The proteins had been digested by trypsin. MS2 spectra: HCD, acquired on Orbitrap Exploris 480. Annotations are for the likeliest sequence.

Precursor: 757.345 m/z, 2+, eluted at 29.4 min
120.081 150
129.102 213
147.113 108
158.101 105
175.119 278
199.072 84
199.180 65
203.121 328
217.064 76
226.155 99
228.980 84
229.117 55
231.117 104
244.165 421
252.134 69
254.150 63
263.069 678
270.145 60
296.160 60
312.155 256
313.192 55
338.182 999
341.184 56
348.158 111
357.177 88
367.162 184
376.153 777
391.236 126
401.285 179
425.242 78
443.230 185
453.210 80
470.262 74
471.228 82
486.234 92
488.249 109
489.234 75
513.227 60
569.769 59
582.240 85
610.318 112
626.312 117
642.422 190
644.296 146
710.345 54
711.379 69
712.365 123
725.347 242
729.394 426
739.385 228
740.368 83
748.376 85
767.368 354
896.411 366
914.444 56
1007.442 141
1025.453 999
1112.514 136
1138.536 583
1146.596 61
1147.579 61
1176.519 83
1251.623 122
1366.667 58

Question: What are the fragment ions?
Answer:
m/z 175.119: y1 +R
m/z 338.182: y2 +Y
m/z 453.210: y3 +D
m/z 710.345: y5 +KE
m/z 767.368: y6 +G
m/z 896.411: y7 +E
m/z 1025.453: y8 +E
m/z 513.227: y8(2+)
m/z 1138.536: y9 +I
m/z 569.769: y9(2+)
m/z 1251.623: y10 +L
m/z 626.312: y10(2+)
m/z 263.069: b2 +M(ox)D
m/z 376.153: b3 +L
m/z 489.234: b4 +I
m/z 1176.519: b10
m/z 1007.442: y8-H2O
m/z 199.072: b2-CH4SO
m/z 312.155: b3-CH4SO
m/z 425.242: b4-CH4SO
m/z 471.228: b4-H2O
m/z 1112.514: b10-CH4SO
m/z 348.158: a3
m/z 725.347: precursor-CH4SO(2+)
m/z 229.117: DL internal

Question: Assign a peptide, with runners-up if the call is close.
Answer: M(ox)DLIEEGKEDYR
Confidence: 99%
Not ruled out: nothing close